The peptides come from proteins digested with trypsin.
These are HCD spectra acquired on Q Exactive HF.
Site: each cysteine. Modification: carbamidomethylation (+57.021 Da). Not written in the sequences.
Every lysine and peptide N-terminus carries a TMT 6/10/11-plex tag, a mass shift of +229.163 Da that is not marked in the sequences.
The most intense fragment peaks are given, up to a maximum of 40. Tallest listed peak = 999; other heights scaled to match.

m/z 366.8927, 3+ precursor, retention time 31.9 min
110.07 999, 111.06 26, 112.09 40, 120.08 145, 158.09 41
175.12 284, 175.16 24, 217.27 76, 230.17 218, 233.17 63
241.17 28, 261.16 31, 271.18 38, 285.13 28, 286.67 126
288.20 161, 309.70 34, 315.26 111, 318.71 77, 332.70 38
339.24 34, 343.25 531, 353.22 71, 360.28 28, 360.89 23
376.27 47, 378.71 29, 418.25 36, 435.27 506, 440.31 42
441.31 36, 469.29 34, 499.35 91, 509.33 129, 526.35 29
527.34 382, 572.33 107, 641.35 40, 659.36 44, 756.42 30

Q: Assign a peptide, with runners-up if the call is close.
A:
- LPSHFLR: firm

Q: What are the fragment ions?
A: y1 175.12; y2 288.20; y3 435.27; y4 572.33; y4++ 286.67; y5 659.36; y6 756.42; y6++ 378.71; b1 343.25; b2 440.31; b3 527.34; b4++ 332.70; y1-NH3 158.09; y2-NH3 271.18; y3-NH3 418.25; y5-H2O 641.35; b3-H2O 509.33; a1 315.26; a3 499.35; p-H2O+++ 360.89; int FL-CO 233.17; int FL 261.16; int HF 285.13; imm. H 110.07; imm. R-NH3 112.09; imm. F 120.08; whole tag 230.17

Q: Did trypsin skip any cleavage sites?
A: Count: 0.

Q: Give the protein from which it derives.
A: Large ribosomal subunit protein bL28m (Mrpl28, A0A8I6AFT9), residues 24 to 30.

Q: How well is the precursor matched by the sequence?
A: The calculated m/z is 366.8922, so the error is +1.3 ppm.

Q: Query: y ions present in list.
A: y1, y2, y3, y4, y5 and y6.